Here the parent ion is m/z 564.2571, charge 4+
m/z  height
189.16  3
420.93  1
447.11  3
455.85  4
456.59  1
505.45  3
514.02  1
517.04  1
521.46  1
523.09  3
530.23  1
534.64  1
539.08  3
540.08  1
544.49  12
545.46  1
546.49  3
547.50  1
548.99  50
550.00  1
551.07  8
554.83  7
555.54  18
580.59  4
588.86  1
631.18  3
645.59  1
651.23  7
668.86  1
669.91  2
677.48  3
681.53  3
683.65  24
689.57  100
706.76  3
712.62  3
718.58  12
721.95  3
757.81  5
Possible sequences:
1. TSNGSKDSDTTDGTHTN[Deamidated]IHHK | outside chance
2. TSN[Deamidated]GSKDSDTTDGTHTNIHHK | outside chance
3. TSNGSKDSDTTDGTHTNIHHK at M+1 | outside chance
Explained peaks (top candidate): 189.16 is b2; 447.11 is b5; 689.57 is y19^3+; 718.58 is y20^3+

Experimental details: The study's record names Bathymodiolus thermophilus and Bathymodiolus azoricus. The sample: material: gill tissue. Digestion: trypsin. Fragment tolerance: 0.5 m/z.